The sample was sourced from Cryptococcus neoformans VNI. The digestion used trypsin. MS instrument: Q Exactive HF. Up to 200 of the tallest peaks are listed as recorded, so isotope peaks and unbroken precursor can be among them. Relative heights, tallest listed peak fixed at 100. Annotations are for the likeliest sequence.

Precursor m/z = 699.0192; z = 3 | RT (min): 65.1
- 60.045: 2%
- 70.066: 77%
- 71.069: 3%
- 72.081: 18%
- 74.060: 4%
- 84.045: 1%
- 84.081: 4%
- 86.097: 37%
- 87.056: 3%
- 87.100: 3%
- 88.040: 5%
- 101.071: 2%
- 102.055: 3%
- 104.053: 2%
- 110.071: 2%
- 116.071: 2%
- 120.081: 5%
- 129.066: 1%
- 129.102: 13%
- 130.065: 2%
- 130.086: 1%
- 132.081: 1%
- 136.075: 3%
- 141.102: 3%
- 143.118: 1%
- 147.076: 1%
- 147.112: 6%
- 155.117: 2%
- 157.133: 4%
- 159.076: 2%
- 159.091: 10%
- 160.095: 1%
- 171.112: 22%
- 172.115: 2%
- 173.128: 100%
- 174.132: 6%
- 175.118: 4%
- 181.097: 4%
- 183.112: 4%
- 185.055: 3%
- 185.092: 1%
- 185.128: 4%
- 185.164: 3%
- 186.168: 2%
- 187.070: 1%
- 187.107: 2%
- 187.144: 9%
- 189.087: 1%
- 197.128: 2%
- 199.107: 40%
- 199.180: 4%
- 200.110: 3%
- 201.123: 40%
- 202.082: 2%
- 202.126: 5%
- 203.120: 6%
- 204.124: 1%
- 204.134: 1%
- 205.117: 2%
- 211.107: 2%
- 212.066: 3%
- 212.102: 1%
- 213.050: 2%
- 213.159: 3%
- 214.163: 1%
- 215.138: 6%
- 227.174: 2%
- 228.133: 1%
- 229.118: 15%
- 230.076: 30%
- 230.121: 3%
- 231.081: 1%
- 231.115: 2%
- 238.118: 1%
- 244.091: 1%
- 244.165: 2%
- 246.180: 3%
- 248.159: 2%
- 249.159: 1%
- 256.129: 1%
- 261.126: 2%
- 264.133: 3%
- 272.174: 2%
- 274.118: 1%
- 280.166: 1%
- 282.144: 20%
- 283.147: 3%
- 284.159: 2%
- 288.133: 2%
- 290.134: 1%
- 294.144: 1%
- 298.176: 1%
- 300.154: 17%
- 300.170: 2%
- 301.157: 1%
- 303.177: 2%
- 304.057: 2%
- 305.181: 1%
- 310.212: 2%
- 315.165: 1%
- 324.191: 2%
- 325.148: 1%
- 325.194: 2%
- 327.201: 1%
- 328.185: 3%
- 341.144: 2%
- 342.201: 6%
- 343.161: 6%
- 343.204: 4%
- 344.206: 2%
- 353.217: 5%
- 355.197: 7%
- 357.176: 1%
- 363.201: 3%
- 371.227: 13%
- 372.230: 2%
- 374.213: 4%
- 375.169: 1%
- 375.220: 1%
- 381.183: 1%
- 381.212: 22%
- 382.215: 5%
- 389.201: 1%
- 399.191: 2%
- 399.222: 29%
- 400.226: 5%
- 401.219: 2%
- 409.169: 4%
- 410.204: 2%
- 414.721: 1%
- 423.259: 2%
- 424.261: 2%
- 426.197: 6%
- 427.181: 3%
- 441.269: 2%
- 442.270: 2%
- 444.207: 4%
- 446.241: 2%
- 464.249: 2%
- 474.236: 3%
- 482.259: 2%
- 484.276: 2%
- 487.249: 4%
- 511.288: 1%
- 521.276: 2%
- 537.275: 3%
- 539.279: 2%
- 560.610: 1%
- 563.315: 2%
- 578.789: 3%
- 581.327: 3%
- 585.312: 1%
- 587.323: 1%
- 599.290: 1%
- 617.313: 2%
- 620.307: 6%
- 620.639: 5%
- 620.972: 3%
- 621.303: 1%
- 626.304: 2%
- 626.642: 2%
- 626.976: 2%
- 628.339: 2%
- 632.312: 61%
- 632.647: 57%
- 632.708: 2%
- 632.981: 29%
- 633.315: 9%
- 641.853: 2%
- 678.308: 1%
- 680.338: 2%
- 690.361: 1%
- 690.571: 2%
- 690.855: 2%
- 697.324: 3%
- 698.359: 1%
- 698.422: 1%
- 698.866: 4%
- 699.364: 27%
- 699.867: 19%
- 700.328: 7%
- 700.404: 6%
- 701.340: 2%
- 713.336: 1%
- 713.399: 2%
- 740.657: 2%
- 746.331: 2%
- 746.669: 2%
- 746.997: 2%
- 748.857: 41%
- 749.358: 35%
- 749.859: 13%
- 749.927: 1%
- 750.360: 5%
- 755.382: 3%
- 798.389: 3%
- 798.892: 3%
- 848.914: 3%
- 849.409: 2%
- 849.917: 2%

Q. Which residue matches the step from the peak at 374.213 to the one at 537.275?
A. They sit 163.062 apart, and that matches tyrosine (Y) (residue mass 163.063).

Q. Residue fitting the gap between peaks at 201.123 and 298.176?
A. The two peaks differ by 97.053; this matches proline (P), residue mass 97.053.

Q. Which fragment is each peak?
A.
- 173.13: a2
- 70.07: immonium P
- 632.31: y16+++
- 632.65: y16+++ isotope
- 748.86: y12++
- 201.12: b2
- 199.11: int(PT)
- 86.10: immonium L/I
- 749.36: y12++ isotope
- 230.08: int(DN)
- 632.98: y16+++ 2nd isotope
- 399.22: b4
- 171.11: int(PT-CO)
- 381.21: b4-H2O
- 282.14: int(PTT-H2O)
- 72.08: immonium V
- 300.15: int(PTT)
- 749.86: y12++ 2nd isotope
- 371.23: a4
- 633.32: y16+++ 3rd isotope
- 174.13: a2 isotope
- 400.23: b4 isotope
- 202.13: b2 isotope
- 88.04: immonium D
- 382.22: b4-H2O isotope
- 750.36: y12++ 3rd isotope
- 183.11: b2-H2O
- 74.06: immonium T
- 175.12: y1
- 181.10: int(PT-H2O)
- 374.21: y3
- 84.08: immonium K-NH3
- 578.79: y9++
- 537.28: y4
- 848.91: y14++
- 136.08: immonium Y
- 798.39: y13++
- 200.11: int(PT) isotope
- 581.33: b6-H2O
- 87.06: immonium N
- 87.10: immonium L/I isotope
- 283.15: int(PTT-H2O) isotope
- 798.89: y13++ isotope
- 102.06: immonium E
- 71.07: immonium P isotope
- 202.08: int(DN-CO)
- 521.28: y8++
- 172.12: int(PT-CO) isotope
- 341.14: int(PNE)
- 303.18: y2
- 60.05: a1
- 372.23: a4 isotope
- 197.13: int(VP)
- 101.07: immonium Q
- 849.41: y14++ isotope
- 849.92: y14++ 2nd isotope
- 482.26: b5-H2O
- 375.22: y3 isotope
- 231.08: int(DN) isotope
- 301.16: int(PTT) isotope
- 298.18: b3
- 244.09: int(NE)
- 84.05: immonium E-H2O
- 212.10: int(PN)
- 280.17: b3-H2O
- 414.72: y6++

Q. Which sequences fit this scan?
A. SIPTTVPNEDNVKYYAQR
Confidence in the match: 99%